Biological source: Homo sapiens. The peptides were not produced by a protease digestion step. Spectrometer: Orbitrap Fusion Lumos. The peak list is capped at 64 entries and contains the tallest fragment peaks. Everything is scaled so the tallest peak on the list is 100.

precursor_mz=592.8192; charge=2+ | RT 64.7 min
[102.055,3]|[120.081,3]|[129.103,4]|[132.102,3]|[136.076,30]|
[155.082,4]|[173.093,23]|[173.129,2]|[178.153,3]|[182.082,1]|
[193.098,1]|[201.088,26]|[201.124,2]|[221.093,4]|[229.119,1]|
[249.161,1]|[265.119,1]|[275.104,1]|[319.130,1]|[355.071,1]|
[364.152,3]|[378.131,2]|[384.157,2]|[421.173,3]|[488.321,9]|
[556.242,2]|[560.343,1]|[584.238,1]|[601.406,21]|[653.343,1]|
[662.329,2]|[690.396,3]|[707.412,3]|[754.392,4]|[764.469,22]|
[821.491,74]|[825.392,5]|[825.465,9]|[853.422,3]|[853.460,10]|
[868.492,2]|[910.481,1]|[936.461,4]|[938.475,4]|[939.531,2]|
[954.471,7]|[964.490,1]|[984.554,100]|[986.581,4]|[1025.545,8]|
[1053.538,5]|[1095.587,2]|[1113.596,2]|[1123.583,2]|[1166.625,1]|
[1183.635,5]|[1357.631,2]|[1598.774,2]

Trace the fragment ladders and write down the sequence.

The precursor has m/z 592.8192 and charge 2+, which gives a neutral mass of 1183.624 Da.

Stepping through the y ions from the C-terminus, beginning from water plus a proton (19.018):
y1 132.102: +113.084 = L/I
y ion 488.321: +356.219 = residues not identified by this step
y ion 601.406: +113.085 = L/I
y ion 764.469: +163.063 = Y
y ion 821.491: +57.022 = G
y ion 984.554: +163.063 = Y
y ion 1113.596: +129.042 = E
Gap between the last y ion and the whole peptide (MH+): 71.04 = A

Beginning at a proton (1.007), read the b ions from the N-terminus:
b2 201.088: +200.081 = maybe A + E, or C + P; order not shown
b3 364.152: +163.064 = Y
b4 421.173: +57.021 = G
b5 584.238: +163.065 = Y
b7 853.422: +269.184 = maybe L/I + R; order not shown
b8 954.471: +101.049 = T
b9 1053.538: +99.067 = V
Last b -> MH+ - H2O (whole peptide): 113.08 = L/I

From b 853.422, y 488.321 and the neutral mass: 156.10 = R

It matches AEYGYIRTVL, which is 1183.624 Da by calculation. The ladders do not distinguish L from I.

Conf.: 0.99
Fragment annotation: imm. E at 102.055; y1 at 132.102; imm. Y at 136.076; a2 at 173.093; TV-CO internal at 173.129; YG-CO internal at 193.098; b2 at 201.088; TV internal at 201.124; YG internal at 221.093; b3 at 364.152; YGY internal at 384.157; b4 at 421.173; y4 at 488.321; a5 at 556.242; b5 at 584.238; y5 at 601.406; y6 at 764.469; y7 at 821.491; b7 at 853.422; b8-H2O at 936.461; b8 at 954.471; y8 at 984.554; a9 at 1025.545; b9 at 1053.538; y9-H2O at 1095.587; y9 at 1113.596